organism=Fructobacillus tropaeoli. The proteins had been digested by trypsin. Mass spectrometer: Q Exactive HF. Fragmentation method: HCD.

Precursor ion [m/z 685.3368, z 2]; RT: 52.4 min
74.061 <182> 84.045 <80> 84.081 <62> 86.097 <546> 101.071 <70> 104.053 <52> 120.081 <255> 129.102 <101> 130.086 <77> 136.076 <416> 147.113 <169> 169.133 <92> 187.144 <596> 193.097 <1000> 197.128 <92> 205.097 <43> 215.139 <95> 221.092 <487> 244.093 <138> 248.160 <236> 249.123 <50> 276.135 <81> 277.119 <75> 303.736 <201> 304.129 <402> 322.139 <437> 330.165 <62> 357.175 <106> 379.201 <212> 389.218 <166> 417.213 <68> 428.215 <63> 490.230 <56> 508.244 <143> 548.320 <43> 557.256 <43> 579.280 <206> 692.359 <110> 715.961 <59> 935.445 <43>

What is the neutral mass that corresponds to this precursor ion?
The expression (m/z − 1.00728) × 2 evaluates to 1368.659 Da.

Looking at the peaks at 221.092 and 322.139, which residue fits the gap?
Observed difference: 101.047. Matching residue: threonine (T). Residue mass: 101.048.

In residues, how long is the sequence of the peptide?
Residues: 12.

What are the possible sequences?
* GYTIDQLAEMTK, 0.99

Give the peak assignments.
  74.061 immonium T
  84.045 immonium E-H2O
  84.081 immonium K-NH3
  86.097 immonium L/I
  101.071 immonium Q
  104.053 immonium M
  129.102 y1-H2O
  130.086 y1-NH3
  136.076 immonium Y
  147.113 y1
  187.144 TI-CO internal
  193.097 a2
  197.128 TI-H2O internal
  215.139 TI internal
  221.092 b2
  244.093 DQ internal
  248.160 y2
  304.129 b3-H2O
  322.139 b3
  330.165 TID internal
  357.175 IDQ internal
  379.201 y3
  417.213 b4-H2O
  428.215 DQLA internal
  490.230 y4-H2O
  508.244 y4
  579.280 y5
  692.359 y6
  935.445 y8